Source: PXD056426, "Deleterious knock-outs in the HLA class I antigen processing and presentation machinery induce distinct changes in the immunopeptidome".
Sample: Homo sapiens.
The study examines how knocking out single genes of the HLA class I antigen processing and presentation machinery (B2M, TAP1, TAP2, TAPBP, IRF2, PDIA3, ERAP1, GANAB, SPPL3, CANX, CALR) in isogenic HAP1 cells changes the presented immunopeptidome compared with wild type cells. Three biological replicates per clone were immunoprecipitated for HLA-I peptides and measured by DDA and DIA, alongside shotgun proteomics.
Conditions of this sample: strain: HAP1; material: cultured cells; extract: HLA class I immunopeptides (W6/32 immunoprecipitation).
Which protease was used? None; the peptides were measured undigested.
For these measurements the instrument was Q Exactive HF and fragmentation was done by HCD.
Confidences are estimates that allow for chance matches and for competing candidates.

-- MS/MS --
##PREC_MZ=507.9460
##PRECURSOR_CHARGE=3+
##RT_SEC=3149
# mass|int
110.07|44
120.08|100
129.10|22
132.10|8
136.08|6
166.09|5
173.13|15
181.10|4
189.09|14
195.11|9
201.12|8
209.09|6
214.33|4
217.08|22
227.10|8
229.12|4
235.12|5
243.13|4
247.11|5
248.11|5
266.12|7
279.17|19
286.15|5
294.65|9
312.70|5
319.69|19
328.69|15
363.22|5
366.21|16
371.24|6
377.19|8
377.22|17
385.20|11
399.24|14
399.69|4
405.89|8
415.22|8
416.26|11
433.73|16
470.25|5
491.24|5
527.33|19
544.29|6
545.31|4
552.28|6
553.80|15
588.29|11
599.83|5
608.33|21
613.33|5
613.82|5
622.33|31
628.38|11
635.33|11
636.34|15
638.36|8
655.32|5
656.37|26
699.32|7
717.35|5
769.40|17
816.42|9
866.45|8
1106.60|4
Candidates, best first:
  RELKEPPQGAHFL: high
Formula: C69H108N20O19 | Calculated monoisotopic mass: 1520.8100 Da | Cleavages seen: 9 of 12 | Residues whose order the peaks leave open: R1-E2, P7-Q8, G9-A10
Peak labels: 132.10: y1, 279.17: y2, 544.29: y5, 769.40: y7, 385.20: y7^2+, 866.45: y8, 433.73: y8^2+, 286.15: b2, 399.24: b3, 527.33: b4, 656.37: b5, 328.69: b5^2+, 377.22: b6^2+, 1106.60: b10, 553.80: b10^2+, 622.33: b11^2+, 655.32: y6-17, 638.36: b5-18, 319.69: b5-18^2+, 613.33: b11-18^2+, 613.82: b11-17^2+, 371.24: a3, 628.38: a5, 195.11: internal-PP, 209.09: internal-EP-18, 227.10: internal-EP, 243.13: internal-EL, 266.12: internal-GAH, 491.24: internal-PQGAH, 588.29: internal-PPQGAH, 110.07: H immonium, 120.08: F immonium